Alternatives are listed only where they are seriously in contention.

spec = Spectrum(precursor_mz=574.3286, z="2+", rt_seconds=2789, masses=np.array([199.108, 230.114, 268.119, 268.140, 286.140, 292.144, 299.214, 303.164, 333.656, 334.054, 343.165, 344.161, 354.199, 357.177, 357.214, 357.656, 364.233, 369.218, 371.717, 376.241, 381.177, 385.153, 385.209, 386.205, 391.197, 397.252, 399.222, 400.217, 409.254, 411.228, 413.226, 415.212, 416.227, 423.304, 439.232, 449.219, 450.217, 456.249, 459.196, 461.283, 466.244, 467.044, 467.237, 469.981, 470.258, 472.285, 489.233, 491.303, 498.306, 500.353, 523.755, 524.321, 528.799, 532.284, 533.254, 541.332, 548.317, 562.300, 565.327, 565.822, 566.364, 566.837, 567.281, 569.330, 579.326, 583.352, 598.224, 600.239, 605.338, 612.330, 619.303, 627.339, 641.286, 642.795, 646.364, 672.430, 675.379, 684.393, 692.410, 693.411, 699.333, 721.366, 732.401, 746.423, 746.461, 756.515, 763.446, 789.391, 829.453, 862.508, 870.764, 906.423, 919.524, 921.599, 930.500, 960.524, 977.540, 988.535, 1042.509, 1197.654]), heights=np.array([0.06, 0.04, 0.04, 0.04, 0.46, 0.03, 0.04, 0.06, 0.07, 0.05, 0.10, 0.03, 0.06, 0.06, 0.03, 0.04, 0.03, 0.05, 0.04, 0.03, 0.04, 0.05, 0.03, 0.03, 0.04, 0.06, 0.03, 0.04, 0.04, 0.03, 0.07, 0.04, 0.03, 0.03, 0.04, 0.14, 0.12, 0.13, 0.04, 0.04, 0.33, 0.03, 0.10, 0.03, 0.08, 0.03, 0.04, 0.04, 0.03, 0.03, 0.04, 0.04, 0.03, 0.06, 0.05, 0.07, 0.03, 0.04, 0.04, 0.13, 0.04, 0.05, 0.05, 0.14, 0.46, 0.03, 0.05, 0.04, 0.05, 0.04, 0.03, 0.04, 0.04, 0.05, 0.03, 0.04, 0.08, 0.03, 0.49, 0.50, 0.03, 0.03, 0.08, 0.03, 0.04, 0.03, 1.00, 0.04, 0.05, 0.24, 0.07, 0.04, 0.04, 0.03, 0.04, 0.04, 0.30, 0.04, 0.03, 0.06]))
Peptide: GIDVALLYQR - 0.99
Modifications: none | Chemical formula: C52H86N14O15 | Calculated mass: 1146.6397 Da | Precursor mass error: +2.6 ppm | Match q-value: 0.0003 | Measured neutral mass: 1146.643 Da | Stretches of unproven order: G1-I2, Y8-R10
Peak identities: b3 = 286.14, a4 = 357.21, b4 = 385.21, internal-IDVA = 399.22, y3-NH3 = 449.22, b5 = 456.25, y3 = 466.24, a6 = 541.33, y4-NH3 = 562.30, precursor-H2O++ = 565.33, b6 = 569.33, y4 = 579.33, y5-NH3 = 675.38, y5 = 692.41, y6-NH3 = 746.42, y6 = 763.45, y7 = 862.51, y8-NH3 = 960.52, y8 = 977.54

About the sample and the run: organism=Phocaeicola dorei CL02T00C15. Conditions of this sample: strain: CL02T00C15; medium: SAB+ broth. Protein cleavage by trypsin. Instrument: timsTOF Pro.